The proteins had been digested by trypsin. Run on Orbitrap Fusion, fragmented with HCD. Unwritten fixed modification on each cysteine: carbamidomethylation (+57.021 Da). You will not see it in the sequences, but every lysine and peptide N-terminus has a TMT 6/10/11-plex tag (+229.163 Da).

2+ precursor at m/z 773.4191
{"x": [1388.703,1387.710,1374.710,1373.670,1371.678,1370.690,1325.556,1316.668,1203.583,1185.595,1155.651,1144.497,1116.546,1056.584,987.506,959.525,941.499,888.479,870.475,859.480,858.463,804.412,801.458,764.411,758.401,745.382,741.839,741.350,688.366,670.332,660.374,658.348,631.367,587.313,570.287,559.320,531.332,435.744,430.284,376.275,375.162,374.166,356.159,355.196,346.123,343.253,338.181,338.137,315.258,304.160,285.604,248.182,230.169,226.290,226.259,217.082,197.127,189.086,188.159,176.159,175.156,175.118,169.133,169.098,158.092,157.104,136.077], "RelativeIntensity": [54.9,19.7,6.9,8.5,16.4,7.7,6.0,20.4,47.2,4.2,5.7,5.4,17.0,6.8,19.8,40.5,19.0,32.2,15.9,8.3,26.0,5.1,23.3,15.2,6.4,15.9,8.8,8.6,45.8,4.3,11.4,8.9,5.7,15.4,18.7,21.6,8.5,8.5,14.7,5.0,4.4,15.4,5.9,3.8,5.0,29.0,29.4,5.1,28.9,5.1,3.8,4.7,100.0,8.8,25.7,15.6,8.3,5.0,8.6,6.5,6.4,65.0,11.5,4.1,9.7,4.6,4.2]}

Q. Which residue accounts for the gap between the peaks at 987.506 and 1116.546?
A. Gap 129.040: glutamate (E), residue mass 129.043.

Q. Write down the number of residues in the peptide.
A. 12 residues.

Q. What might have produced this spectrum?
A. LSEEISAPVSER, 0.99

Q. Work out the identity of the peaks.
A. y1-NH3 at 158.092 | internal-AP at 169.098 | internal-PV-CO at 169.133 | y1 at 175.118 | internal-SE-CO at 189.086 | internal-PV at 197.127 | internal-SE at 217.082 | tag ion at 230.169 | y2 at 304.160 | a1 at 315.258 | b1 at 343.253 | internal-SEE at 346.123 | internal-SAPV at 355.196 | y3-NH3 at 374.166 | b2 at 430.284 | a3 at 531.332 | b3 at 559.320 | y5-NH3 at 570.287 | y5 at 587.313 | y6 at 658.348 | a4 at 660.374 | b4 at 688.366 | y7 at 745.382 | precursor-H2O++ at 764.411 | b5 at 801.458 | y8 at 858.463 | b6-H2O at 870.475 | b6 at 888.479 | b7-H2O at 941.499 | b7 at 959.525 | y9 at 987.506 | b8 at 1056.584 | y10 at 1116.546 | b9 at 1155.651 | y11 at 1203.583

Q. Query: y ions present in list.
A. y1, y2, y5, y6, y7, y8, y9, y10 and y11.

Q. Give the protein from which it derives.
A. Transmembrane protein 35B (TMEM35B, Q8NCS4), residues 24 to 35.

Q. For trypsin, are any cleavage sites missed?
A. No.

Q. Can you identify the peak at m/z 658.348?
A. m/z 658.348 is due to y6, that is, the last 6 residues (APVSER), charge 1+.